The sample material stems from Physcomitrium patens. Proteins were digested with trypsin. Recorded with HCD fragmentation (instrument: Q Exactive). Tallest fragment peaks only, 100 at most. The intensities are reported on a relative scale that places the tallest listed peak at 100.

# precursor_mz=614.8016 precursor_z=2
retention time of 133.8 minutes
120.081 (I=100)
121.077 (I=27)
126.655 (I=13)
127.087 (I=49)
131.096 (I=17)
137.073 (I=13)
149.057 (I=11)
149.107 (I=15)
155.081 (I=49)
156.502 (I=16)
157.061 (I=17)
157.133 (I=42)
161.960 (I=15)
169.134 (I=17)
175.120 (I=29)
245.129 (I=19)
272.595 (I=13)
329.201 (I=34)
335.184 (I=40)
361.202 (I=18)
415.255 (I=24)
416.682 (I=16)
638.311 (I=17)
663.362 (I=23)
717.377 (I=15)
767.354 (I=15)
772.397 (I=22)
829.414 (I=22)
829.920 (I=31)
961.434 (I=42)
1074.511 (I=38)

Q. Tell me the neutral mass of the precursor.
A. 1227.589 Da [(m/z − 1.00728) × 2].

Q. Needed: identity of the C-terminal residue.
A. R, that is, arginine.

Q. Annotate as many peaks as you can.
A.
a(2): 127.087
b(2)-18: 137.073
b(2): 155.081
y(1): 175.120
y(2): 361.202
y(5): 717.377
y(7): 961.434
y(8): 1074.511

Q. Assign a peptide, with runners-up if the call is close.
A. {"GPLDEDQIWR": "99%"}

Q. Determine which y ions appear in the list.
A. y1, y2, y5, y7 and y8.

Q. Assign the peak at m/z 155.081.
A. The peak at m/z 155.081 is the ion b(2), which here means the first 2 residues (GP), charge 1+.